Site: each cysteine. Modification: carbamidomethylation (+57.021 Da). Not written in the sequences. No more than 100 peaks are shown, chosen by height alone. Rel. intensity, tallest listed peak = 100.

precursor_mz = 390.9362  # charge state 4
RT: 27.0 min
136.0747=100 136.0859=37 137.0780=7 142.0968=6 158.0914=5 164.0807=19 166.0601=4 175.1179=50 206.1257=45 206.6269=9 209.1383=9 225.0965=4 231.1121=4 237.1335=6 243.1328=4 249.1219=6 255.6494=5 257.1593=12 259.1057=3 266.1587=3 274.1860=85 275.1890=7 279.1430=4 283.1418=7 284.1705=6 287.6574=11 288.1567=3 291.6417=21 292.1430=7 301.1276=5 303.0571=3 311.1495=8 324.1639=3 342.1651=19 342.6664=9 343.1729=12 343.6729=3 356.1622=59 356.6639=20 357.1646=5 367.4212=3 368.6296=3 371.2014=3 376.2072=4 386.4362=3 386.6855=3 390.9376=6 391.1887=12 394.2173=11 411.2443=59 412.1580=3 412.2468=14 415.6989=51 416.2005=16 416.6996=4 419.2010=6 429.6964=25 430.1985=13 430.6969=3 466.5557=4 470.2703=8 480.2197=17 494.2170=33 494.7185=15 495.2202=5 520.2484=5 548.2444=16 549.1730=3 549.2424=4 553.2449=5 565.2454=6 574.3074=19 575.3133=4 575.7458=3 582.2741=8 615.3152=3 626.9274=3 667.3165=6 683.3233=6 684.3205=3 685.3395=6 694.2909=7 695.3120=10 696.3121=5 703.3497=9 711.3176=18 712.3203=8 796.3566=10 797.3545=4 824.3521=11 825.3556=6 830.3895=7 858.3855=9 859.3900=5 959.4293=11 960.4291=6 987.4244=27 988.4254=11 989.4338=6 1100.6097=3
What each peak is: 175.1179: y1, 274.1860: y2, 411.2443: y3, 206.1257: y3^2, 574.3074: y4, 287.6574: y4^2, 703.3497: y5, 466.5557: y10^3, 164.0807: b1, 311.1495: b2, 582.2741: b4, 291.6417: b4^2, 711.3176: b5, 356.1622: b5^2, 858.3855: b6, 429.6964: b6^2, 987.4244: b7, 494.2170: b7^2, 575.7458: b8^2, 158.0914: y1-17, 257.1593: y2-17, 394.2173: y3-17, 279.1430: y4-17^2, 685.3395: y5-18, 343.1729: y5-18^2, 565.2454: b4-17, 694.2909: b5-17, 136.0859: a1, 683.3233: a5, 830.3895: a6, 959.4293: a7, 386.4362: parent-18^4, 390.9376: parent^4, 209.1383: int HV-28, 237.1335: int HV, 301.1276: int YH, 419.2010: int FRD, 548.2444: int FRDE, 136.0747: imm. Y, 137.0780: imm. Y isotope, 206.6269: y3^2 isotope, 275.1890: y2 isotope, 288.1567: y4^2 isotope, 292.1430: b4^2 isotope, 343.6729: y5-18^2 isotope, 356.6639: b5^2 isotope, 357.1646: b5^2 2nd isotope, 386.6855: parent-18^4 isotope, 412.2468: y3 isotope, 430.1985: b6^2 isotope, 430.6969: b6^2 2nd isotope, 494.7185: b7^2 isotope, 495.2202: b7^2 2nd isotope, 549.2424: int FRDE isotope, 575.3133: y4 isotope, 684.3205: a5 isotope, 712.3203: b5 isotope, 859.3900: b6 isotope, 960.4291: a7 isotope, 988.4254: b7 isotope, 989.4338: b7 2nd isotope
Ranked matches: {"(+26.02)-HFRDEFEYHVR": 0.85}
Modified residues: an acetaldehyde adduct on the N-terminus; Monoisotopic mass: 1559.7270 Da; Precursor error: -7.2 ppm; Explained intensity: 77%; Backbone bonds with an ion: 9 of 10; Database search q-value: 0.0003; From protein: NADH-quinone oxidoreductase subunit F (nuoF, A5FKK2); Location: 417-427; Species: Flavobacterium johnsoniae; Measured neutral mass: 1559.716 Da; Residues whose order the peaks leave open: R3-D4

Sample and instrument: The biological material was derived from Flavobacterium johnsoniae UW101. Experimental condition: strain: UW101; material: soluble fraction; extract: SDS-PAGE gel bands, trypsin digest. Digested with trypsin. The mass spectrometer used for acquisition was Orbitrap Fusion Lumos.